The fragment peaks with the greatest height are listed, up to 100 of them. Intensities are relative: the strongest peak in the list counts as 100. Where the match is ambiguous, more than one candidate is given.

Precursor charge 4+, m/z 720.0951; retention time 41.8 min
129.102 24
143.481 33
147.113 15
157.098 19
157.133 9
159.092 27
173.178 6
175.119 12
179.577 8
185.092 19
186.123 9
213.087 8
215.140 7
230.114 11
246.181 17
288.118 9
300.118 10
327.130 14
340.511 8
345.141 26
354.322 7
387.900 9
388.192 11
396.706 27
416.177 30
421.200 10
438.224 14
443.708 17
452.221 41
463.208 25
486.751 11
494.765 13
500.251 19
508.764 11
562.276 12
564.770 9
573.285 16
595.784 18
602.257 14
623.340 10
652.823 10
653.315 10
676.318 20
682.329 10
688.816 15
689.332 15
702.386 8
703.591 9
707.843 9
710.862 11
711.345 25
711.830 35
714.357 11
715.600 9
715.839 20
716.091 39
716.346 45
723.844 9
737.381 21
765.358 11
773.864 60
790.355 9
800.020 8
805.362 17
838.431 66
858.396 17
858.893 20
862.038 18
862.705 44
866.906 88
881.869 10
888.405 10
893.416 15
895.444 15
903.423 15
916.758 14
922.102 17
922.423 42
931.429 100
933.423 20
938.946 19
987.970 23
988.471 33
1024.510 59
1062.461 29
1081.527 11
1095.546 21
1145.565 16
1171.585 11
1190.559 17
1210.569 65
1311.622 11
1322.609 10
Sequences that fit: {"ISK(+57.02)QNM(+15.99)QLEWDQLKEQENVC(+57.02)QR": 0.60, "(+57.02)-ISKQNM(+15.99)QLEWDQLKEQENVC(+57.02)QR": 0.05}
The doubt is over which residue is modified.
Ions assigned (first sequence):
175.119	y1
463.208	y3
562.276	y4
676.318	y5
805.362	y6
933.423	y7
1062.461	y8
1190.559	y9
595.784	y9^2+
773.864	y12^2+
866.906	y13^2+
931.429	y14^2+
987.970	y15^2+
922.102	y21^3+
388.192	b6^2+
452.221	b7^2+
508.764	b8^2+
1145.565	b9
573.285	b9^2+
723.844	b11^2+
707.843	y11-17^2+
765.358	y12-17^2+
858.396	y13-17^2+
922.423	y14-18^2+
443.708	b7-17^2+
500.251	b8-17^2+
564.770	b9-17^2+
715.600	prec-18^4+
715.839	prec-17^4+
159.092	immonium W
716.091	prec-17^4+ isotope
716.346	prec-17^4+ 2nd isotope
858.893	y13-17^2+ isotope
988.471	y15^2+ isotope

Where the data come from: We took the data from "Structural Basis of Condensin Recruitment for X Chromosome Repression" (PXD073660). Sample from Caenorhabditis elegans. The sample: treatment: BS3 cross-linking; dose: 0.5 mM BS3; extract: in-gel trypsin digest of cross-linked bands. Proteolysis was carried out with trypsin. MS used: Orbitrap Ascend.